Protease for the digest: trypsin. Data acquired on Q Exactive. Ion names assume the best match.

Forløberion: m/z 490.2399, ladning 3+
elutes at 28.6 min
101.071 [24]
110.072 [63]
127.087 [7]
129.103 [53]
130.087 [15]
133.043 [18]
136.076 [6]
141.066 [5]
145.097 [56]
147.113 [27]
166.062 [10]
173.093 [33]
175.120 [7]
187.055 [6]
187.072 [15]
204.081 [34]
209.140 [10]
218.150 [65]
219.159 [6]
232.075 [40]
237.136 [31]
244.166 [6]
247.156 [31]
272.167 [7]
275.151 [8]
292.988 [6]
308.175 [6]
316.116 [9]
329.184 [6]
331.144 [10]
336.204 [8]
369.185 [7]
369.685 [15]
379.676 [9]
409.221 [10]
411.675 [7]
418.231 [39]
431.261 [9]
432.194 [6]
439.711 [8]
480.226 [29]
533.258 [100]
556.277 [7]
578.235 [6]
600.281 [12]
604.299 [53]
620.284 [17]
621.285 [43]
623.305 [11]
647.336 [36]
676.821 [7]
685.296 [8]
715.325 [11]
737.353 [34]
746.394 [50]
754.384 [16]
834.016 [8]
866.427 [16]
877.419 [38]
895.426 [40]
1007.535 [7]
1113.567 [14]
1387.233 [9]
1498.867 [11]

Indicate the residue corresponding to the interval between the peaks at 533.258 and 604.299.
The observed gap, 71.041, agrees with the residue mass of alanine (A), 71.037.

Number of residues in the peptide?
14 amino acid residues.

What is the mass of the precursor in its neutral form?
It is 1467.698 Da, since (m/z − 1.00728) × 3 gives that value.

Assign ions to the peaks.
147.113 [y_1 +K] | 218.150 [y_2 +A] | 418.231 [y_4 +AE] | 533.258 [y_5 +D] | 604.299 [y_6 +A] | 173.093 [b_2 +TA] | 409.221 [b_4 +VH] | 737.353 [b_7 +VDN] | 369.185 [b_7^2+] | 129.103 [y_1-H2O] | 130.087 [y_1-NH3] | 329.184 [y_3-H2O] | 715.325 [y_7-NH3] | 145.097 [a_2] | 244.166 [a_3] | 187.072 [internal AD] | 209.140 [internal VH-CO] | 237.136 [internal VH] | 308.175 [internal AVH] | 316.116 [internal DAE] | 336.204 [internal VHV] | 101.071 [Imm-Q] | 110.072 [Imm-H]

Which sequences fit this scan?
TAVHVDNQADAEAK
Probability correct: 99%